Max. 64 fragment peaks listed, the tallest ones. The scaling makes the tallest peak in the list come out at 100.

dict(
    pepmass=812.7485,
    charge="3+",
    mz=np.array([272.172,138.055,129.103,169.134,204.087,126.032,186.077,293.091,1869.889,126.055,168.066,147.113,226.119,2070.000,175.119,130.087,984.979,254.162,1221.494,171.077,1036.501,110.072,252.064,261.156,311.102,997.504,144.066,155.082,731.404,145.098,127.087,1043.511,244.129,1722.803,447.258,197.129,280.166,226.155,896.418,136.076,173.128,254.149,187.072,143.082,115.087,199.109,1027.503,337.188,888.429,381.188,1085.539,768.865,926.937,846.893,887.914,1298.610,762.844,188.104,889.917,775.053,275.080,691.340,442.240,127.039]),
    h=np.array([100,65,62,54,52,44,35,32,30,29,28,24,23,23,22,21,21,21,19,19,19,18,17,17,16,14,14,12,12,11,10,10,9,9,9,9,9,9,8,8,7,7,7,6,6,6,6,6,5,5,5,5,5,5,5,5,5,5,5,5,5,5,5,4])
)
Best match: LGPVTVGSHYKGQDHEGQVSVNK
Confidence: fairly confident
PTMs: none; Formula: C105H166N32O35; Monoisotopic mass: 2435.2193 Da; Bonds covered: 9 of 22; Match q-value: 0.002; Precursor neutral mass: 2435.224 Da
Marked peaks: 147.113 = y1 +K | 261.156 = y2 +N | 447.258 = y4 +SV | 731.404 = y7 +GQV | 997.504 = y9 +HE | 1869.889 = y17 | 984.979 = y18++ +V | 2070.000 = y19 +T | 775.053 = y22+++ +GPV | 129.103 = y1-H2O | 130.087 = y1-NH3 | 244.129 = y2-NH3 | 926.937 = y17-NH3++ | 110.072 = imm. H | 136.076 = imm. Y

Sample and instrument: The sample is from Exaiptasia diaphana. Experimental condition: material: whole anemones; extract: TiO2 phosphopeptide enrichment after high pH fractionation. The peptides come from proteins digested with trypsin. Fragments with a clear isotope pattern were recalculated as singly charged ions.